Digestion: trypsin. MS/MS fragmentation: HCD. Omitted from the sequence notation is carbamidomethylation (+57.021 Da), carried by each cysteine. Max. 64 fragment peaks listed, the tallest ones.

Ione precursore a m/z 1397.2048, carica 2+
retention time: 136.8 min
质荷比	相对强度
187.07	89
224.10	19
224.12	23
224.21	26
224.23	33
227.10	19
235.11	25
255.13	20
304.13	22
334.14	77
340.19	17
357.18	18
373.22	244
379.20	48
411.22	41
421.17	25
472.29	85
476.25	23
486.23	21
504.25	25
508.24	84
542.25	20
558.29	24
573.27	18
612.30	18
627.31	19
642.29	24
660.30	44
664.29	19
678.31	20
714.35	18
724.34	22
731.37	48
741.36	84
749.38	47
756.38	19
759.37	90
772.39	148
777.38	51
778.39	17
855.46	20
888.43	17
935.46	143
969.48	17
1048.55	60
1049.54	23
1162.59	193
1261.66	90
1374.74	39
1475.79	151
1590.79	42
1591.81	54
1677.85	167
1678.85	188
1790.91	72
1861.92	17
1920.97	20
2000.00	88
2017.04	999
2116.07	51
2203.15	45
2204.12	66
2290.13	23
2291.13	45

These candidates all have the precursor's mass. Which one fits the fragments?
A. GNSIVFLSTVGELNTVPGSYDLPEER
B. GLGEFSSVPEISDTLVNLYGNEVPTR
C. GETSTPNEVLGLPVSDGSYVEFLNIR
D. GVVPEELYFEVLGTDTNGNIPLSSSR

B; GLGEFSSVPEISDTLVNLYGNEVPTR. Matched b and y fragment ions: 1 for A, 20 for B, 1 for C and 0 for D.

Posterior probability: 99%
Fragment matches: y3 (373.22) | y4 (472.29) | y7 (772.39) | y8 (935.46) | y9 (1048.55) | y10 (1162.59) | y11 (1261.66) | y12 (1374.74) | y13 (1475.79) | y14 (1590.79) | y15 (1677.85) | y16 (1790.91) | y18 (2017.04) | y19 (2116.07) | y20 (2203.15) | y21 (2290.13) | b4 (357.18) | b5 (504.25) | b7 (678.31) | b8 (777.38) | y18-NH3 (2000.00) | y19-H2O 2+ (1049.54) | b5-H2O (486.23) | b6-H2O (573.27) | b7-H2O (660.30) | b8-H2O (759.37) | a5 (476.25) | a8 (749.38) | int GE (187.07) | int PE (227.10) | int FS (235.11) | int GEF (334.14) | int PEI (340.19) | int GEFS (421.17) | int PEISD (542.25) | y15 isotope (1678.85) | y21 isotope (2291.13)